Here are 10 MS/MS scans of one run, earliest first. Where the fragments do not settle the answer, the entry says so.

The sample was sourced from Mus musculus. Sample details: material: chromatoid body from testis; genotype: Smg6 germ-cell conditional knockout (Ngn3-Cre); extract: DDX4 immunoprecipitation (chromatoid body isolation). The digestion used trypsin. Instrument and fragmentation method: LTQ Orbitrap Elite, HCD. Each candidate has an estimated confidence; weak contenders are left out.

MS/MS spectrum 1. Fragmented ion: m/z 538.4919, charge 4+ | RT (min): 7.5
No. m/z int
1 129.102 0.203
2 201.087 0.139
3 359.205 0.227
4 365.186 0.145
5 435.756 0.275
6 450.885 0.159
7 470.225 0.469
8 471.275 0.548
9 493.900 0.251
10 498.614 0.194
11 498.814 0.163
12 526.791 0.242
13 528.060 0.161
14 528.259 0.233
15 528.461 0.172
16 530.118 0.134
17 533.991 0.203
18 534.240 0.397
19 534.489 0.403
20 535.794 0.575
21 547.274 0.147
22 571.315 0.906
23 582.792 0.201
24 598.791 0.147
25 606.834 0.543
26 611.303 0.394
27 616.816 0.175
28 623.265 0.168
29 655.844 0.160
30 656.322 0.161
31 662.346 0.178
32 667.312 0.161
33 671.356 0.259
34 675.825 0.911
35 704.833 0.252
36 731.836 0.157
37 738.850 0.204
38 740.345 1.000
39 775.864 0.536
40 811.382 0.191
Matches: no reliable match

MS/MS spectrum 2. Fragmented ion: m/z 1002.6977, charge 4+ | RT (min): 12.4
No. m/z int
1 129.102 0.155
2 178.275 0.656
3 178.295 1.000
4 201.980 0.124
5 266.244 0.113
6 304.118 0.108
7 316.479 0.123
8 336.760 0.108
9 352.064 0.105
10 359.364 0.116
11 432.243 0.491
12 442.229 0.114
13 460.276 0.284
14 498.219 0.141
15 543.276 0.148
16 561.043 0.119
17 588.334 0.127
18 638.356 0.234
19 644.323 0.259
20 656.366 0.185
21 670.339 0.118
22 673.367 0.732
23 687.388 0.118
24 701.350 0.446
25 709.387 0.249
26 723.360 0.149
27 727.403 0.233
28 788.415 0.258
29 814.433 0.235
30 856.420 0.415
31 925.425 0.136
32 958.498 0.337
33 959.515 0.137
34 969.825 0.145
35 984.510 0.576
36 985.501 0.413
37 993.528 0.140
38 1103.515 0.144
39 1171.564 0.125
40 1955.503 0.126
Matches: unknown

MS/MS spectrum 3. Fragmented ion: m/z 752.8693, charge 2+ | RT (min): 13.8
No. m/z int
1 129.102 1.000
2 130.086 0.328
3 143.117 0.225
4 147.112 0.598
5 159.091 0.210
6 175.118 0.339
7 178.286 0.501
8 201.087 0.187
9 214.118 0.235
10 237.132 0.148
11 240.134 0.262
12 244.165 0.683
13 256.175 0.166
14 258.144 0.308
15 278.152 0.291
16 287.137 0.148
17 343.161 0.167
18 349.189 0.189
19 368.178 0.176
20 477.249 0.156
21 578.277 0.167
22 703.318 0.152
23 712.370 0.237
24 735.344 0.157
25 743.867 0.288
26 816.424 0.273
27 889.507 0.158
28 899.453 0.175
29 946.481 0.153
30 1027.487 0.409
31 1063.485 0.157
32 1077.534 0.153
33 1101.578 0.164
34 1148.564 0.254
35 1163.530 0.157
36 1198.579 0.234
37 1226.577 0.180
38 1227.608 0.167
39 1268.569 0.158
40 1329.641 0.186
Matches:
1. AAAEVNQEYGLDPK | 80%
2. something else | 20%
Assigned peaks:
mz,ion
129.10,y1-18
130.09,y1-17
147.11,y1
214.12,b3
244.17,y2
343.16,b4
743.87,p-18^2+

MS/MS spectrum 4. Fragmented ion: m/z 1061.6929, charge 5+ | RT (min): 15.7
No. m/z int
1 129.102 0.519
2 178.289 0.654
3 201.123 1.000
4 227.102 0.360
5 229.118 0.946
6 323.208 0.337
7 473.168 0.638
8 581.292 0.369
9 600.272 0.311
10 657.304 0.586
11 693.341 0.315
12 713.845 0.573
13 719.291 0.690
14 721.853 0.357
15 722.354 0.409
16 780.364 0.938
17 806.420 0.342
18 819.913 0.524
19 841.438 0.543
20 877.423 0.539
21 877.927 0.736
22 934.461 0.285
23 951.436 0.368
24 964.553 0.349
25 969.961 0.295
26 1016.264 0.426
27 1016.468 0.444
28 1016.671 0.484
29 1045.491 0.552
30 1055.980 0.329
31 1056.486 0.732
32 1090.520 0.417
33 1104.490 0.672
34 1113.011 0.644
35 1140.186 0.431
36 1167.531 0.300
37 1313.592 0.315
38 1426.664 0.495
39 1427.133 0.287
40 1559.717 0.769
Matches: unassigned

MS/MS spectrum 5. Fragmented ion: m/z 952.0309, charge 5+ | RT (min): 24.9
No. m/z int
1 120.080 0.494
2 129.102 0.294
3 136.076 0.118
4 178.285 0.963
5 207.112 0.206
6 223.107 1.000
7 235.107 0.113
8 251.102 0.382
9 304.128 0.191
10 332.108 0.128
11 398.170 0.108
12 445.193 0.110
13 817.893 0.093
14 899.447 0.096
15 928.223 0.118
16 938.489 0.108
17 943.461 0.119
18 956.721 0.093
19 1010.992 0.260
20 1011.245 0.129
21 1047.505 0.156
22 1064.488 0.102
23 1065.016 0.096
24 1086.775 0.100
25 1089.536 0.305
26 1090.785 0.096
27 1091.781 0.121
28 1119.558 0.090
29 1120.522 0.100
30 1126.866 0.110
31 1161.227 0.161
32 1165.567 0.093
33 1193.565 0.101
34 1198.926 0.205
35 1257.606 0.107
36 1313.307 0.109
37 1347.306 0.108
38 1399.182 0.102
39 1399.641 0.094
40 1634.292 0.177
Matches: none found

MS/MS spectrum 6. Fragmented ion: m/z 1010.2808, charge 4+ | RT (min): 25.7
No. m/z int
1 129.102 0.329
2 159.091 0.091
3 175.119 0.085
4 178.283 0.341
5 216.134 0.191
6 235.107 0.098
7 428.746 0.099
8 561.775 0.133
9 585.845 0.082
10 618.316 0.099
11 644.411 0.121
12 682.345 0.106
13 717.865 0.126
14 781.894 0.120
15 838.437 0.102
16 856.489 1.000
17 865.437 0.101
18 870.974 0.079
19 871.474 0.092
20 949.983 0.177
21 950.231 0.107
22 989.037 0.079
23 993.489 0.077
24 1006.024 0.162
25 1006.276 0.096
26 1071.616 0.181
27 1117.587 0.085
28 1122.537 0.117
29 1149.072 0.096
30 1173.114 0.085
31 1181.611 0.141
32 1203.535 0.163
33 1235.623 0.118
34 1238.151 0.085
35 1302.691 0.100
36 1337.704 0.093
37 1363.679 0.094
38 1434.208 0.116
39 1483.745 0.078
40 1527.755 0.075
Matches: no peptide assigned

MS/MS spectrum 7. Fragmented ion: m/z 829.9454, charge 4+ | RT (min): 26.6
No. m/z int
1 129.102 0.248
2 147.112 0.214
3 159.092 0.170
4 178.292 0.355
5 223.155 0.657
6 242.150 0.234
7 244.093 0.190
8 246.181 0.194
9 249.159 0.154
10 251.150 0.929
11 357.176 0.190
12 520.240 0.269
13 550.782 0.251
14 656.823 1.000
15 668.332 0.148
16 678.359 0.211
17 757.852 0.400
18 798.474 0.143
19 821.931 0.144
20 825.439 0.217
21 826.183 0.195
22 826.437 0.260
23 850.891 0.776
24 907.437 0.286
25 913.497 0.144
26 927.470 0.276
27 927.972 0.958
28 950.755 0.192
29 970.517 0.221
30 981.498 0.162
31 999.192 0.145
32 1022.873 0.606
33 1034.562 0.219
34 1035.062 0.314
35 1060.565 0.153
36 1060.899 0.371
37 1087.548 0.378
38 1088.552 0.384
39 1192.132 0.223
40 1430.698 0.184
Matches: none found

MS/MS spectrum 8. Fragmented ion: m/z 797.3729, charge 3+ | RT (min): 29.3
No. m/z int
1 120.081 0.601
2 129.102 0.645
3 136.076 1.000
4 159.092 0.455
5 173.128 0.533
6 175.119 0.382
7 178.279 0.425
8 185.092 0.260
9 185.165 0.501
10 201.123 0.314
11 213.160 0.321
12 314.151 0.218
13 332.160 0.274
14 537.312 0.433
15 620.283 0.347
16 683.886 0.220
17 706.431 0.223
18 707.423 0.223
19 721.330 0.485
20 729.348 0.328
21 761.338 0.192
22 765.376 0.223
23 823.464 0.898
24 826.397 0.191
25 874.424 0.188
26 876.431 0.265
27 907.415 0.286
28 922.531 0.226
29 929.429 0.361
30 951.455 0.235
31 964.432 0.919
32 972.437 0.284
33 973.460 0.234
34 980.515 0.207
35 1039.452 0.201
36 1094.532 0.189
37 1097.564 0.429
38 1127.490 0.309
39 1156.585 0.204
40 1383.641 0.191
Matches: none found

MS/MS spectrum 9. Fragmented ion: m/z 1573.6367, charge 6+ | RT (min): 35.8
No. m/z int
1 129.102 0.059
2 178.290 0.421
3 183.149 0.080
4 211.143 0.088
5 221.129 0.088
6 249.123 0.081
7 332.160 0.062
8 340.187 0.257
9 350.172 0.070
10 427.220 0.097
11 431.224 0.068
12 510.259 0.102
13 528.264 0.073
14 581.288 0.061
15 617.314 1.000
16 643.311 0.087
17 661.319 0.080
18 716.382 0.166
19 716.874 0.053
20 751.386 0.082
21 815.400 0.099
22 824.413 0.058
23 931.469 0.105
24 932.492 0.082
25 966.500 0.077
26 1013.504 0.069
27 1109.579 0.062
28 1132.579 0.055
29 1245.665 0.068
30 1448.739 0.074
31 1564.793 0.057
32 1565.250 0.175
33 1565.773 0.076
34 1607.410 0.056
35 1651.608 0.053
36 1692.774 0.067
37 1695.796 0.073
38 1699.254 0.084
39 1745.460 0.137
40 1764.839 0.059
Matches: not identified

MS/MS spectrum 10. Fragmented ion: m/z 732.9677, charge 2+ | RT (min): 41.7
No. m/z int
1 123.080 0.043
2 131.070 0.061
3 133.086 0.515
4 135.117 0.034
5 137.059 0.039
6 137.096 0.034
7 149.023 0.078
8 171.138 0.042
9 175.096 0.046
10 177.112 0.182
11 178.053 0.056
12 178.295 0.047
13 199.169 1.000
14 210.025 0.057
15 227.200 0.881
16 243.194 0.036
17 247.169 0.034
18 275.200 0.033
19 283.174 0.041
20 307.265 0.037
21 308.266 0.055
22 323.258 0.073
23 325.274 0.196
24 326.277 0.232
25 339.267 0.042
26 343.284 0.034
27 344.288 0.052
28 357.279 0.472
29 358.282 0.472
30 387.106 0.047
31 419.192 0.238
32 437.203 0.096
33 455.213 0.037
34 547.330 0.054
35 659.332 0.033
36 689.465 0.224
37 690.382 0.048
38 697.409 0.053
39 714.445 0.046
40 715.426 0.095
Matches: unassigned